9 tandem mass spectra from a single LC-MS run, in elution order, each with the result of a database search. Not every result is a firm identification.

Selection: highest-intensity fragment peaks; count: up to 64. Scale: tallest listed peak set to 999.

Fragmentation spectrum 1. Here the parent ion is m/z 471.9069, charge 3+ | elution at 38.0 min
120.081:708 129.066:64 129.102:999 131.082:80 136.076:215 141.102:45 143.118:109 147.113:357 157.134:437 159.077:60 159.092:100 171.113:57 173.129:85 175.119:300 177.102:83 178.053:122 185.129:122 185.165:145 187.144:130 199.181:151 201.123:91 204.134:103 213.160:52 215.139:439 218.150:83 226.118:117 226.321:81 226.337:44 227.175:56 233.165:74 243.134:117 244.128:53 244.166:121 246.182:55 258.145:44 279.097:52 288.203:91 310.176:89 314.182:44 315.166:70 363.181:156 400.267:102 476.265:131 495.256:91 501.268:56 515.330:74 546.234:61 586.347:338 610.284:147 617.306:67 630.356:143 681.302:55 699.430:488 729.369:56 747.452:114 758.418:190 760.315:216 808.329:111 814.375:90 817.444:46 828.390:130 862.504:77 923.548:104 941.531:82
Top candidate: VDKSAVGFDYQGK, almost certain, 99%
Assignments:
imm(F) 120.081
y1-H2O 129.102
imm(Y) 136.076
y1 147.113
y2 204.134
y3-H2O 314.182
y3-NH3 315.166
y4 495.256
b5 501.268
y5 610.284
y7 814.375

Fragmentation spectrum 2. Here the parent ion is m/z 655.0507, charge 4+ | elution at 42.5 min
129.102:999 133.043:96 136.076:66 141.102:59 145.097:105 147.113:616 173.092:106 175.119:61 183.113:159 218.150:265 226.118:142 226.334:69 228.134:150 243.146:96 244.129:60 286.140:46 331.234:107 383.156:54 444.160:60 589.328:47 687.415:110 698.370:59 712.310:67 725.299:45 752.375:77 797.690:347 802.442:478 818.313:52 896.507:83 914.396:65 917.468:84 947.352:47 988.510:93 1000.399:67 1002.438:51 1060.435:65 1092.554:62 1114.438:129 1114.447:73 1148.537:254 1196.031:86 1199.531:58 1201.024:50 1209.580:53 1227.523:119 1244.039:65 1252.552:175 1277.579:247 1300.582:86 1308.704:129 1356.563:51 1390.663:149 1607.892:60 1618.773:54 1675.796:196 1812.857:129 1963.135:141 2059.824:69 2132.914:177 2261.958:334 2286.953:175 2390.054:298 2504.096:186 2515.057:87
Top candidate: INKEC[+57.0215]C[+57.0215]HGDLLEC[+57.0215]ADDRAELAK, almost certain, 99%
Protein: Albumin (Alb, P02770)
Assignments:
y1-H2O 129.102
imm(C(cam)) 133.043
y1 147.113
y2 218.150
b2 228.134
internal NK 243.146
internal GDL 286.140
y3 331.234
y6 687.415
y13 2+ 752.375
y7 802.442
y8 917.468
y9 988.510
b9 1114.438
y10 1148.537
a10 1199.531
b10 1227.523
y21-NH3 2+ 1244.039
y21 2+ 1252.552
y11 1277.579
y12 1390.663
y14 1618.773
y15 1675.796
y16 1812.857
y18 2132.914
y19 2261.958
b19 2286.953
y20 2390.054
y21 2504.096

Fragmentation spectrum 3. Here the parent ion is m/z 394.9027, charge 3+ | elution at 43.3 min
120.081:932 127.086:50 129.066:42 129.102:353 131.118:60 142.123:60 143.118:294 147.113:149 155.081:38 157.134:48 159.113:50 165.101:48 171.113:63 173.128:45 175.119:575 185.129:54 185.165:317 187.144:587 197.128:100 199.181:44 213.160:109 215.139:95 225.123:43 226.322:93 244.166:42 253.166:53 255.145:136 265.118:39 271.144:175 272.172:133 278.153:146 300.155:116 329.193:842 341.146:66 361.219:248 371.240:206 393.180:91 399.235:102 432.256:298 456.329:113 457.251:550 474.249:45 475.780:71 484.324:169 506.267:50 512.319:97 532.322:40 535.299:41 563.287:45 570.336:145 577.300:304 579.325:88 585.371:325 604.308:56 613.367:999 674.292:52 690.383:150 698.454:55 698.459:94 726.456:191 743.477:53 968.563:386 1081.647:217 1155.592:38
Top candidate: TIRLELQGPR, almost certain, 99%
Assignments:
internal GP-CO 127.086
internal GP 155.081
y3 2+ 165.101
y1 175.119
a2 187.144
b2-H2O 197.128
b2 215.139
y2-NH3 255.145
y2 272.172
y3 329.193
y9 3+ 361.219
b3 371.240
internal RLE 399.235
a4 456.329
y4 457.251
y8-H2O 2+ 475.780
b4 484.324
internal IRLE 512.319
y9-H2O 2+ 532.322
y5 570.336
a5 585.371
b5 613.367
a6 698.454
b6 726.456
y8 968.563
y9 1081.647

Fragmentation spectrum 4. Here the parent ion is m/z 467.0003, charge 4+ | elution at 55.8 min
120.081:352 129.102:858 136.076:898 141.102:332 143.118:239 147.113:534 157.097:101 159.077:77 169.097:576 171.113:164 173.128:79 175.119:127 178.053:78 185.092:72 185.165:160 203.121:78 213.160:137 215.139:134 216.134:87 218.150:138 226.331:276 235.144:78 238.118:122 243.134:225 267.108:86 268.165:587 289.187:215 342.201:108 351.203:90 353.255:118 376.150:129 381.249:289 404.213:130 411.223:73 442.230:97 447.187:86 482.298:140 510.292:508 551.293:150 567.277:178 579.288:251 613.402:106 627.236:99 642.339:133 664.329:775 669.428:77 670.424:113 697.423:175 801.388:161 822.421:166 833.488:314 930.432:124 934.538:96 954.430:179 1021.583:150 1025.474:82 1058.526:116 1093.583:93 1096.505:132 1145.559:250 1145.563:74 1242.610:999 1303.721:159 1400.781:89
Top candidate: EIVHIQIGQC[+57.0215]GNQIGAK, highly likely, 90%
Protein: Tubulin beta chain (Tubb1, A6KL34)
Assignments:
y1-H2O 129.102
y1 147.113
a2 215.139
y2 218.150
b2 243.134
b3 342.201
b7 833.488
y11 1145.563

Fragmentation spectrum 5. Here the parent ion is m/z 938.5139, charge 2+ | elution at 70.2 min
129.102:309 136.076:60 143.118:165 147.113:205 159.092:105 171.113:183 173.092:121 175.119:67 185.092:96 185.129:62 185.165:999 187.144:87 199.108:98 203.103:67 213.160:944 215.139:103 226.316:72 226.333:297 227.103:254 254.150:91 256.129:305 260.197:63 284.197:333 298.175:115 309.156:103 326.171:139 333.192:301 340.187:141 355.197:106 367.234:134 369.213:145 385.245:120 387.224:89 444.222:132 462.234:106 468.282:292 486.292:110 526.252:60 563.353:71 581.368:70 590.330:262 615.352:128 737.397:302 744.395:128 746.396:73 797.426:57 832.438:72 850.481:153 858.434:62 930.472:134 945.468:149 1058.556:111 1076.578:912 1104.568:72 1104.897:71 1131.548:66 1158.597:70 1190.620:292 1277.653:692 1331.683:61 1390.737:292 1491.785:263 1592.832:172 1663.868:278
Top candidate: IVATTLSNPELFKEWK, almost certain, 99%
Protein: Aspartate aminotransferase, cytoplasmic (Got1, P13221)
Assignments:
y1-H2O 129.102
internal VA-CO 143.118
y1 147.113
imm(W) 159.092
internal VA 171.113
internal AT 173.092
internal TT-H2O 185.092
a2 185.165
internal TL-CO 187.144
internal PE-CO 199.108
internal TT 203.103
b2 213.160
internal TL 215.139
internal PE 227.103
b3 284.197
y2 333.192
internal PEL 340.187
b4-H2O 367.234
b4 385.245
internal ATTL 387.224
y3-H2O 444.222
y3 462.234
b5-H2O 468.282
b5 486.292
b6-H2O 581.368
y4 590.330
internal PELFK 615.352
y5 737.397
internal PELFKE 744.395
y12 2+ 746.396
y14 2+ 832.438
y6 850.481
y8 1076.578
y9 1190.620
y10 1277.653
y11 1390.737
y12 1491.785
y13 1592.832
y14 1663.868

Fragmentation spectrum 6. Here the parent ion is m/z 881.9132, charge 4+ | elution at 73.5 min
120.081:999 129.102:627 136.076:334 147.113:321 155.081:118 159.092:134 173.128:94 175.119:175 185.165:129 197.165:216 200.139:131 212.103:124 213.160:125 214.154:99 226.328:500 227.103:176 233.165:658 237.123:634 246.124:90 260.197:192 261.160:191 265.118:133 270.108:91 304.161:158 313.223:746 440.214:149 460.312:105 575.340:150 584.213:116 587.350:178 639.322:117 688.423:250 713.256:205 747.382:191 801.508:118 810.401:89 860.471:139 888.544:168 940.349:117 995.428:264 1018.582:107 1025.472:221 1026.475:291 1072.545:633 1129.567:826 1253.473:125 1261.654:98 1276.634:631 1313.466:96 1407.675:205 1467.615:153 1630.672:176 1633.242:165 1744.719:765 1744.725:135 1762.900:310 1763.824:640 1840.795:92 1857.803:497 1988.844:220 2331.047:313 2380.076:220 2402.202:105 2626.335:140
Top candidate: LFPGGLDQKDMHGDSEYNIMFGPDIC[+57.0215]GPGTKK, highly likely, 90%
Protein: Calreticulin (Calr, P18418)
Assignments:
imm(F) 120.081
y1-H2O 129.102
imm(Y) 136.076
y1 147.113
internal PGG 212.103
a2 233.165
b2 261.160
internal GPD 270.108
internal PGGLD 440.214
y6 587.350
y7 747.382
y8 860.471
y10 1072.545
y11 1129.567
y12 1276.634
y13 1407.675
Probably mixed in: KAIPPGC[+57.0215]GDEPEEEDESILDTVIK/3 at m/z 881.09, with b2 200.139, y2 260.197, b3 313.223, y4 460.312, y5 575.340, y6 688.423, y7 801.508, y8 888.544, b10 1025.472, y11 1261.654

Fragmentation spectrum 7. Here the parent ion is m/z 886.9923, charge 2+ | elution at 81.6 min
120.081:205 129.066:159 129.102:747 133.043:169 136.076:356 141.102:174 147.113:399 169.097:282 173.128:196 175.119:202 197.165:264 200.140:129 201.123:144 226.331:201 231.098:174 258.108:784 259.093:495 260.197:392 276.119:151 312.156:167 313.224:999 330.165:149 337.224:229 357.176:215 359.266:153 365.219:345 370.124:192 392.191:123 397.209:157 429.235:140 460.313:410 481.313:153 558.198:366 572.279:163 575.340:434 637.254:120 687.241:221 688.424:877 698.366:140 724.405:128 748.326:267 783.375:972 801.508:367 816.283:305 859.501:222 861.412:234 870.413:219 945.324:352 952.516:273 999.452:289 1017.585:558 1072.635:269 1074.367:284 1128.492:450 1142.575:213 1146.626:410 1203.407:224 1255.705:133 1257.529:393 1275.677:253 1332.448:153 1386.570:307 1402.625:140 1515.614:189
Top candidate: GIGTDEKTLINILTER, about even, 60%
Assignments:
y1 175.119
a3 200.140
y9 1072.635
b12 1255.705
Probably mixed in: KAIPAGC[+57.0215]GDEEEEEEESILDTVLK/3 at m/z 887.75, with y1 147.113, y2 260.197, b3 313.224, y3 359.266, y4 460.313, b5 481.313, y5 575.340, y6 688.424, b7 698.366, y7 801.508, b9 870.413, b10 999.452, y9 1017.585, b11 1128.492, y10 1146.626

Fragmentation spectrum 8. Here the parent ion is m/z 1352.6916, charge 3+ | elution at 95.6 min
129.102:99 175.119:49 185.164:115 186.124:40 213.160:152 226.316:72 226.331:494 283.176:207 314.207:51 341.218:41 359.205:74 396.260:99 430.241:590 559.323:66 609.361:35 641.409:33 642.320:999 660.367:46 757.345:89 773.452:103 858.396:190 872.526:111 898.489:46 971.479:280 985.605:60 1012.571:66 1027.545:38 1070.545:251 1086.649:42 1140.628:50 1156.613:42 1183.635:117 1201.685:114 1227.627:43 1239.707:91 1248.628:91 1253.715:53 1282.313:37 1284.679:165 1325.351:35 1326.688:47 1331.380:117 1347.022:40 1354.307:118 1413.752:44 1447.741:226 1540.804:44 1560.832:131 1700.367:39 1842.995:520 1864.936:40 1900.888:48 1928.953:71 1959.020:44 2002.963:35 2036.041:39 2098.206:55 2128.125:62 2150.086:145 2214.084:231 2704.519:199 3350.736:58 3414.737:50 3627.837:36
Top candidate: VLTPTQVM[+15.9949]NRPSSISWDGLDPGKLYTLVLTDPDAPSR, almost certain, 99%
Protein: Phosphatidylethanolamine-binding protein 1 (Pebp1, P31044)
Assignments:
y1 175.119
a2 185.164
internal GK 186.124
b2 213.160
internal PGK 283.176
b3 314.207
y3 359.205
internal PGKL 396.260
y4 430.241
internal PGKLY 559.323
y6 642.320
internal PGKLYT 660.367
y7 757.345
y8 858.396
y9 971.479
y19-NH3 2+ 1027.545
y10 1070.545
b10 1156.613
y11 1183.635
b23 2+ 1248.628
y12 1284.679
parent-NH3 3+ 1347.022
y13 1447.741
b14 1540.804
y14 1560.832
y17 1842.995
b17 1928.953
y20 2128.125
b20-CH4SO 2150.086
b20 2214.084
b31 3414.737
y33-H2O 3627.837

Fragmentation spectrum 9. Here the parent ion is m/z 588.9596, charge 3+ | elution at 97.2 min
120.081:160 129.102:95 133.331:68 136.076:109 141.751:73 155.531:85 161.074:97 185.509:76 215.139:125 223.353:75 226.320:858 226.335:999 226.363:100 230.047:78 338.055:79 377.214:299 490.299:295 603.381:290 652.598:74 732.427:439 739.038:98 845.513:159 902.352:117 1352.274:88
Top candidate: GMGTDEDTLIEILTTR, highly likely, 90%
Protein: Annexin A3 (Anxa3, P14669)
Assignments:
a2 161.074
y3 377.214
y4 490.299
y5 603.381
y6 732.427
y7 845.513
b9-H2O 902.352

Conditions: The sample was sourced from Rattus norvegicus. The study asks how androgen deprivation by orchiectomy changes the visual cortex proteome of male Brown Norway rats. It also tests whether brain-targeted estradiol delivery from DHED prodrug eye drops reverses these changes. The discovery comparison is intact (naive) versus orchiectomized rats, n=5 each; a second set compares orchiectomized rats given DHED or vehicle eye drops for 21 days. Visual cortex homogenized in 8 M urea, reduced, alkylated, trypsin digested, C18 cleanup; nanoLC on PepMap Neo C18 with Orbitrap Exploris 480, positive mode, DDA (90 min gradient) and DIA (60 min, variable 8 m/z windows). The sample: strain: Brown Norway; material: visual cortex; treatment: orchiectomy. The peptides result from digestion with trypsin. The peptides were measured on Orbitrap Exploris 480.